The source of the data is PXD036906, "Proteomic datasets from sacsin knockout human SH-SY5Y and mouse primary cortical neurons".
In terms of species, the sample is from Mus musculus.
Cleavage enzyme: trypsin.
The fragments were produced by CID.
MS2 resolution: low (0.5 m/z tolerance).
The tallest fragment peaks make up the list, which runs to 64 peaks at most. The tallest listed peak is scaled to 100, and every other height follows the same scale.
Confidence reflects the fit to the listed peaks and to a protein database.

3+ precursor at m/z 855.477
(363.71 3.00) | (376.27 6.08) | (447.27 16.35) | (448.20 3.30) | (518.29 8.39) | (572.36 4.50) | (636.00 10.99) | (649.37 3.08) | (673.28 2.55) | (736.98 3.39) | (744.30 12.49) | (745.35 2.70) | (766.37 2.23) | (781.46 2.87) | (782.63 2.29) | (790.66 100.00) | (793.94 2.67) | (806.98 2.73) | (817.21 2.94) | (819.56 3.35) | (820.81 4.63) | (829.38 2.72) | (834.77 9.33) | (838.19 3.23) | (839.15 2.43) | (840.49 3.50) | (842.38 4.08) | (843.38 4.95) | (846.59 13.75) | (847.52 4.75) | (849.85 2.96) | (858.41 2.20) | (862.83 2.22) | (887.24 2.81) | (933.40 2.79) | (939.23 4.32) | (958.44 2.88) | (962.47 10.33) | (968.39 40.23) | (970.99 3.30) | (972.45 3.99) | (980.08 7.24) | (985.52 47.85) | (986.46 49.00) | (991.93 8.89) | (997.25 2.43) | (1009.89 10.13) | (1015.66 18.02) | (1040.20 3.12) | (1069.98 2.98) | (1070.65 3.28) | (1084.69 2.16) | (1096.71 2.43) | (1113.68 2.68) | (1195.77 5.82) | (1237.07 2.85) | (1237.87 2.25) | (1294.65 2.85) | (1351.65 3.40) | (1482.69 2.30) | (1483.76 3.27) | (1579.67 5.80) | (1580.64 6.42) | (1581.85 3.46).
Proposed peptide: [+229.1629]-TLQTALQPPDWLQGHYLVVR, probability 0.99
PTMs: a TMT 6/10/11-plex tag on the N-terminus | Chemical formula: C116[13C]4H187N30[15N]O31 | Monoisotopic mass: 2563.4114 Da | Intensity explained: 51% | Backbone bonds with an ion: 12 of 19 | Source protein: Carbohydrate sulfotransferase 2 (Chst2, Q80WV3) | Organism: Mus musculus | Order not shown by the fragments: T1-Q3, L6-Q7, P9-D10, L12-Q13, G14-H15
Peaks accounted for:
mz,ion
649.37,y5
843.38,y7
1084.69,y9
636.00,y10++
1482.69,y12
1579.67,y13
790.66,y13++
997.25,y17++
572.36,b3
673.28,b4
744.30,b5
985.52,b7
1294.65,b10
958.44,b15++
1040.20,b16++
1096.71,b17++
1195.77,b19++
840.49,b6-NH3
968.39,b7-NH3
745.35,b5 13C
1580.64,y13 13C